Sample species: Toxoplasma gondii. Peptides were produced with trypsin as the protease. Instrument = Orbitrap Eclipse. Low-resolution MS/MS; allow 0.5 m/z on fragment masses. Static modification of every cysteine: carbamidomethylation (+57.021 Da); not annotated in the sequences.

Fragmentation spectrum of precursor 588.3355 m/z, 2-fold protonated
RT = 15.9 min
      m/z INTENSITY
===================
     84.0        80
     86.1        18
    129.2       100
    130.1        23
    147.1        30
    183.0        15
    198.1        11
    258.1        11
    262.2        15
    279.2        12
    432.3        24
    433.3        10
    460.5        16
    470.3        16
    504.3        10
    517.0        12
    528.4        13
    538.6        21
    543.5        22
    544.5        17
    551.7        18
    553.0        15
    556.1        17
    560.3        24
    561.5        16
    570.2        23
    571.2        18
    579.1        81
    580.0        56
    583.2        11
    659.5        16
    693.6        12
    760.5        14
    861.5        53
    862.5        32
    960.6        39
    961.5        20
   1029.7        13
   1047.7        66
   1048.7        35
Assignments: y1-H2O (129.2) | precursor-H2O(2+) (579.1) | y10 (1047.7) | y8 (861.5) | y9 (960.6) | y10 M+1 (1048.7) | y8 M+1 (862.5) | y1 (147.1) | y5 (560.3) | y4 (432.3) | y9 M+1 (961.5) | L/I immonium (86.1) | y6 (659.5) | y2 (262.2) | y7 (760.5) | b10 (1029.7) | b2-H2O (198.1)
Rank 1: KSVTTVQGLDK
Probability correct: 0.99
Competing matches: nothing close
Modified residues: none | Molecular formula: C50H90N14O18 | Share of listed intensity explained: 56% | Bonds covered: 9 of 10 | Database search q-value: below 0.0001 | Neutral mass: 1174.656 Da | Residues the ladder does not order: G8-L9